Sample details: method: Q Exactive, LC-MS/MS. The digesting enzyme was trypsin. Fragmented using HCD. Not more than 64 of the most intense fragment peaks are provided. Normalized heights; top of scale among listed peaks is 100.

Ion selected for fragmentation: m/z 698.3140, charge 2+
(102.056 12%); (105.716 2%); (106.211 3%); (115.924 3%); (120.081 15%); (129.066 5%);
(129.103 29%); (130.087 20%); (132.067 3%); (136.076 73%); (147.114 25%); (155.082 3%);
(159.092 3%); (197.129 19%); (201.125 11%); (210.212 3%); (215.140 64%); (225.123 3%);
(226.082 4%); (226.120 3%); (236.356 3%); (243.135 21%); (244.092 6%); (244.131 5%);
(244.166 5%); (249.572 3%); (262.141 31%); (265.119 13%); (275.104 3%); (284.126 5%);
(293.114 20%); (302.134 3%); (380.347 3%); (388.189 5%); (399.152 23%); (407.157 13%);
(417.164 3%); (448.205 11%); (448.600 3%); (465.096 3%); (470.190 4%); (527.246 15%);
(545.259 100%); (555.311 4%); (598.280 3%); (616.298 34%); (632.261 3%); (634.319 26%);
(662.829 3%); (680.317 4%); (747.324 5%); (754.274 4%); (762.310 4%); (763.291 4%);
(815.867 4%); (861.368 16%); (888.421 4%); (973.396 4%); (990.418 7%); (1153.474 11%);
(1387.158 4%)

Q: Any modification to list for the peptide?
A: Yes. The peptide carries the following: deamidation on N11.

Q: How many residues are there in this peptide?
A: The peptide is 12 residues long.

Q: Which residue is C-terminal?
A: Lysine (K)

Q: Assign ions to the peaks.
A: 147.11 -> y1 | 262.14 -> y2 | 448.21 -> y4 | 545.26 -> y5 | 616.30 -> y6 | 747.32 -> y7 | 861.37 -> y8 | 990.42 -> y9 | 1153.47 -> y10 | 243.14 -> b2 | 129.10 -> y1-H2O | 130.09 -> y1-NH3 | 244.13 -> y2-H2O | 527.25 -> y5-H2O | 598.28 -> y6-H2O | 973.40 -> y9-NH3 | 225.12 -> b2-H2O | 388.19 -> b3-H2O | 632.26 -> b5-NH3 | 762.31 -> b6-H2O | 763.29 -> b6-NH3 | 102.06 -> a1 | 215.14 -> a2 | 155.08 -> PG internal | 226.08 -> EN-H2O internal | 226.12 -> APG internal | 244.09 -> EN internal | 265.12 -> YE-CO internal | 275.10 -> YE-H2O internal | 284.13 -> PGE internal | 293.11 -> YE internal | 399.15 -> PGEN[Deamidated] internal | 407.16 -> YEN internal | 136.08 -> imm. Y

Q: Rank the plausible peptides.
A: EIYENMAPGEN[Deamidated]K
Estimated confidence: 0.99

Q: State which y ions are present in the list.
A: y1, y2, y4, y5, y6, y7, y8, y9 and y10.

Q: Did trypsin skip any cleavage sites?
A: None.

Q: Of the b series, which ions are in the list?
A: b2.